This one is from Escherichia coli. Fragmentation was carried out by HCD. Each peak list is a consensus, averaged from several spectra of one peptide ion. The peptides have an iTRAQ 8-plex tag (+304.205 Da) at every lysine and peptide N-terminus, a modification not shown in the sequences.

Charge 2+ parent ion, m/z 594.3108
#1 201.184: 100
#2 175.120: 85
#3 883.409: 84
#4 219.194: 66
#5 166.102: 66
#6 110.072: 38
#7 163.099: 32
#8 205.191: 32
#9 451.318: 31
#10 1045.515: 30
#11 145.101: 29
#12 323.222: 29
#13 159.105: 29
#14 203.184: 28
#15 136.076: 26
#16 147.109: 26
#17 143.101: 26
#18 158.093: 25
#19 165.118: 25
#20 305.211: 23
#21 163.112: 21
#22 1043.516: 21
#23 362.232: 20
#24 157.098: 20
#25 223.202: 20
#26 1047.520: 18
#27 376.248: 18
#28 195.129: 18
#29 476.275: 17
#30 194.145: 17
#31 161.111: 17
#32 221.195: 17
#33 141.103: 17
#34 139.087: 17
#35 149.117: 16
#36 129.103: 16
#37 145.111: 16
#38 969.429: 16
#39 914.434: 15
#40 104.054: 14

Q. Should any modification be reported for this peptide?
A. Nope.

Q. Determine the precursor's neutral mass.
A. First m/z − 1.00728, then × 2: 1186.607 Da.

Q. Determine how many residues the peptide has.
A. A total of 8 residues.

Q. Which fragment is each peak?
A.
175.120  y1 +R
362.232  b1 +G
476.275  b2 +N
914.434  b6
158.093  y1-NH3
104.054  imm M
136.076  imm Y
305.211  tag ion

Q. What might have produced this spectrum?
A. GNYSMGVR
Match confidence: 99%
Could also be: none close

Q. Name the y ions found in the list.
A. y1.

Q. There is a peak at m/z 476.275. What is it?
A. Peak m/z 476.275 -> b2: the first 2 residues (GN), charge 1+.